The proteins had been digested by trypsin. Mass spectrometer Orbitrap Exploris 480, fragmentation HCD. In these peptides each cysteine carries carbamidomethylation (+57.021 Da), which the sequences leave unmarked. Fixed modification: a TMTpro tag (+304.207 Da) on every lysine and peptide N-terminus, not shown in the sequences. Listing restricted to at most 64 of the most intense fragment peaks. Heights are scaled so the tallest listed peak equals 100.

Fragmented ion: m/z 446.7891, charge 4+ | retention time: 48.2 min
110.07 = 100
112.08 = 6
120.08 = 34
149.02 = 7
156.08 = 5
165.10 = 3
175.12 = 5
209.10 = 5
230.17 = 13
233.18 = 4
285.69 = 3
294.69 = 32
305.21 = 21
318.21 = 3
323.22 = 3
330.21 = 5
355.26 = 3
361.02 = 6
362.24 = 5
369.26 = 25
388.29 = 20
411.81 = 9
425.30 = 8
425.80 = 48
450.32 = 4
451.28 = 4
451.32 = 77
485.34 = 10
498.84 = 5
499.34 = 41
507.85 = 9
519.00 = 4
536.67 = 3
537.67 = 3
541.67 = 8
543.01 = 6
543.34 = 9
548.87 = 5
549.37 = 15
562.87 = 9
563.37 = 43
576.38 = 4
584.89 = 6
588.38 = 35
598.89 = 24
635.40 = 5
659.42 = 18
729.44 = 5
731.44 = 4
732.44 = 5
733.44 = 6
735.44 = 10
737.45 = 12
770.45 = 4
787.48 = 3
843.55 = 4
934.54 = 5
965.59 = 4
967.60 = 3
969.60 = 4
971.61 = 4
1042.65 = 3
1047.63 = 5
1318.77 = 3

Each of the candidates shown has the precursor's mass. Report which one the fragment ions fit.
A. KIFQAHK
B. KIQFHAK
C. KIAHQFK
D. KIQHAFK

A - KIFQAHK. How many b and y ions does each candidate match? 13 for A, 8 for B, 5 for C and 5 for D.

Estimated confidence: confident, 99%
Fragment annotation:
m/z 110.07: imm(H)
m/z 120.08: imm(F)
m/z 209.10: int AH
m/z 294.69: y2 2+
m/z 305.21: tag ion
m/z 330.21: y3 2+
m/z 369.26: b1 2+
m/z 425.80: b2 2+
m/z 451.32: y1
m/z 499.34: b3 2+
m/z 563.37: b4 2+
m/z 588.38: y2
m/z 598.89: b5 2+
m/z 659.42: y3
m/z 770.45: y4-NH3
m/z 787.48: y4
m/z 934.54: y5
m/z 1047.63: y6